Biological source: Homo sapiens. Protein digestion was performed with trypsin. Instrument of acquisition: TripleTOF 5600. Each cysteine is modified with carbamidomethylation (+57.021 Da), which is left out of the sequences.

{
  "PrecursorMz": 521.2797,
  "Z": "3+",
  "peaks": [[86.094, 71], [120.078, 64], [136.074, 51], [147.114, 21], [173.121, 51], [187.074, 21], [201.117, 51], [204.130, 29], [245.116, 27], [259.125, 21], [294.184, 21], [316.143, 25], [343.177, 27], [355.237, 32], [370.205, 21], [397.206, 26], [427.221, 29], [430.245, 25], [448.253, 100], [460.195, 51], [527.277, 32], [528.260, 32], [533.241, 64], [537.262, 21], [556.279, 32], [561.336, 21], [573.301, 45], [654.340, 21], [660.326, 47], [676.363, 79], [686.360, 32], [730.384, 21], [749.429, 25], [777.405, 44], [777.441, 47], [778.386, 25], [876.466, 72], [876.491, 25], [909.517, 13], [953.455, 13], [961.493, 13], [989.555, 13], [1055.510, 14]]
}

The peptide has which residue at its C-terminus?
Lysine, K.

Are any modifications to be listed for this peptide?
No reportable modification.

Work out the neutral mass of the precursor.
M = (m/z − 1.00728) × 3 = 1560.817 Da.

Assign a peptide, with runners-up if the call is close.
1. TGSVDIIVTDLPFGK, 99%

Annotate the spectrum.
Imm-L/I = 86.094, Imm-F = 120.078, y(1) = 147.114, y(2) = 204.130, y(4)-18 = 430.245, y(4) = 448.253, b(5) = 460.195, y(5) = 561.336, y(6) = 676.363, b(7) = 686.360, y(7) = 777.405, y(8) = 876.491, y(9) = 989.555